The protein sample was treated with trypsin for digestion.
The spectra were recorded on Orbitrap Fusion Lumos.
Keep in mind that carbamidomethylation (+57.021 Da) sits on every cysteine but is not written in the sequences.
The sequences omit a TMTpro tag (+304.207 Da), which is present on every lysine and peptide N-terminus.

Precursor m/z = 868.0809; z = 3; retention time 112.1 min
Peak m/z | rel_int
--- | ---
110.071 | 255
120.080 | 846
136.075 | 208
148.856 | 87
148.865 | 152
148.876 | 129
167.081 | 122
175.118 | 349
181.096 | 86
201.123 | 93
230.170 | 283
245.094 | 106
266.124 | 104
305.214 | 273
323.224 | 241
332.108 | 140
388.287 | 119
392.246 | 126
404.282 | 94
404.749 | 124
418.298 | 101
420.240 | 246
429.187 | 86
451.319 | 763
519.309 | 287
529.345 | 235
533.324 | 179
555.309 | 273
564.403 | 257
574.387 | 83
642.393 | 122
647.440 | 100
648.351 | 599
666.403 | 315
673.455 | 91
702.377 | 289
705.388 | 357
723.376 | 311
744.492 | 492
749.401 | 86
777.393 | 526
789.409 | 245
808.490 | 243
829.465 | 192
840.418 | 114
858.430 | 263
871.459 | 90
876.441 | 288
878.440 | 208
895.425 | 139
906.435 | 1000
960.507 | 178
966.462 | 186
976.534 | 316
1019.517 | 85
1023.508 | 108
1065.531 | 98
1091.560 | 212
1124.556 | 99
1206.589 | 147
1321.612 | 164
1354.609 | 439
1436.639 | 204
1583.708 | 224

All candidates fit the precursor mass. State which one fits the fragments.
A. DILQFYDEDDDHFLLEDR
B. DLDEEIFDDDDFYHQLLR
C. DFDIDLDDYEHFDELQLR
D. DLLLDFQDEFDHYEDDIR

B.

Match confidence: 99%
Fragment assignments: 906.435 b5, 120.080 imm F, 648.351 b3, 777.393 b4, 175.118 y1, 976.534 y7, 666.403 y5, 305.214 whole tag, 110.071 imm H, 420.240 b1, 529.345 y4, 1583.708 y12, 1091.560 y8, 136.075 imm Y, 878.440 a5, 1436.639 y11, 829.465 y6, 533.324 b2, 1321.612 y10, 1206.589 y9, 392.246 a1, 266.124 int(HQ), 429.187 int(YHQ), 749.401 a4, 1019.517 b6